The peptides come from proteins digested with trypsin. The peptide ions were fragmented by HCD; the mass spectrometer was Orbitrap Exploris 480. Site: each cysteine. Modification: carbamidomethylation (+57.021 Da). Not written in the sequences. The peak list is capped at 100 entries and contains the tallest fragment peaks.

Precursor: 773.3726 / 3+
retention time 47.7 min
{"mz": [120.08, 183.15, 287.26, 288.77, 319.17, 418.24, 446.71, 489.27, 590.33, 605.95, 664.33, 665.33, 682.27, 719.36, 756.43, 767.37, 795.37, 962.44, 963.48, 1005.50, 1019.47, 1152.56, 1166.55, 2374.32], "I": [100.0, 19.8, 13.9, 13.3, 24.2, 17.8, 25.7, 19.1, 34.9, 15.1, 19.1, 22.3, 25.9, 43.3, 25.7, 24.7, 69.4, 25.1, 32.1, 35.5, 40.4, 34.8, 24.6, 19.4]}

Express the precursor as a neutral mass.
Mass (neutral) 2317.096 Da, computed as (m/z − 1.00728) × 3.

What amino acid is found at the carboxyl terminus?
R = arginine.

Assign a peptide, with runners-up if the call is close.
TEQEHGIPLFFGNEETAVGSR (99%)

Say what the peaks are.
immonium F at 120.08 | y3 at 319.17 | y4 at 418.24 | b8++ at 446.71 | y5 at 489.27 | y6 at 590.33 | b6 at 682.27 | y7 at 719.36 | prec-H2O+++ at 767.37 | b7 at 795.37 | y9 at 962.44 | b9 at 1005.50 | y10 at 1019.47 | b10 at 1152.56 | y11 at 1166.55

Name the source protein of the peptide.
Laminin-like protein epi-1 (epi-1, Q21313), residues 2725 to 2745; it is shared, with other genes numbering 1.

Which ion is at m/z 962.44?
Assignment for m/z 962.44: y9, i.e. the last 9 residues (NEETAVGSR), charge 1+.

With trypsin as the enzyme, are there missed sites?
No.

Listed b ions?
b6, b7, b8, b9 and b10.